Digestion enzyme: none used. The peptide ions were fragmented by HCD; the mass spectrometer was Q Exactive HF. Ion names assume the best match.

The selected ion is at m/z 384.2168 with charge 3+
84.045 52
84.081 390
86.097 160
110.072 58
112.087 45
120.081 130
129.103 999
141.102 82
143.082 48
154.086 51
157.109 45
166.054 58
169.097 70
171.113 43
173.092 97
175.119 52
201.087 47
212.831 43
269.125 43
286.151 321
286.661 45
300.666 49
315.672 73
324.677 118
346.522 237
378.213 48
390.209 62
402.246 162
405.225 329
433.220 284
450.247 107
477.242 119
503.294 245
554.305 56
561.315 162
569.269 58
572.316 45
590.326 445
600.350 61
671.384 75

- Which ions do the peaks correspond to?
  402.246 is y3 | 503.294 is y4 | 590.326 is y5 | 286.151 is b2 | 433.220 is b3 | 561.315 is b4 | 324.677 is b5++ | 572.316 is y5-H2O | 286.661 is y5-H2O++ | 269.125 is b2-NH3 | 315.672 is b5-H2O++ | 405.225 is a3 | 378.213 is prec-H2O+++ | 84.045 is Imm-E-H2O | 84.081 is Imm-K-NH3 | 86.097 is Imm-L/I | 112.087 is Imm-R-NH3 | 120.081 is Imm-F

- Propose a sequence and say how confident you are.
  1. REFKSTNRL | 99%